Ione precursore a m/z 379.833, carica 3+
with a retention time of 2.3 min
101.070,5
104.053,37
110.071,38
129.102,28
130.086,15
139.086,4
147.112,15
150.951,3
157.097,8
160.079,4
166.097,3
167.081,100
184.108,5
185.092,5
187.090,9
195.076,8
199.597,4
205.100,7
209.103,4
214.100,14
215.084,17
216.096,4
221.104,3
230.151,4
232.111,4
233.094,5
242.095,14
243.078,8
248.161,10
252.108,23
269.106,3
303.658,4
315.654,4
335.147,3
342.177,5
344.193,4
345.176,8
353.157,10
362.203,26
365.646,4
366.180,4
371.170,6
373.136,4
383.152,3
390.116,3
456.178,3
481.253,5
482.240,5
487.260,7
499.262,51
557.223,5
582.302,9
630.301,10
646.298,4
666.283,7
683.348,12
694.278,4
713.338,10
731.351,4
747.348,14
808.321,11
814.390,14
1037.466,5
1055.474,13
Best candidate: QMM(+15.99)TMHNTK [98%]
Molecular formula: C44H76N14O15S3
Calculated mass: 1136.4777 Da
Measured neutral mass: 1136.477 Da
Marked peaks:
101.070  a1
104.053  imm(M)
110.071  imm(H)
129.102  y1-H2O
130.086  y1-NH3
147.112  y1
205.100  internal TM-CO
215.084  internal TM-H2O
216.096  internal NT
230.151  y2-H2O
232.111  a2
233.094  internal TM
242.095  b2-H2O
243.078  b2-NH3
248.161  y2
252.108  internal HN
269.106  internal MH
315.654  y5²⁺
335.147  internal HNT-H2O
344.193  y3-H2O
345.176  y3-NH3
353.157  internal HNT
362.203  y3
366.180  y6²⁺
383.152  internal MHN
390.116  b3-NH3
481.253  y4-H2O
482.240  y4-NH3
499.262  y4
630.301  y5
713.338  y6-H2O
731.351  y6
814.390  y7-CH4SO

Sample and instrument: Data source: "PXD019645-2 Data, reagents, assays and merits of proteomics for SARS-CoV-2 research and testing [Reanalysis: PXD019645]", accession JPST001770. The enzyme used for digestion was trypsin. The experiment used Orbitrap Fusion Lumos as its mass spectrometer.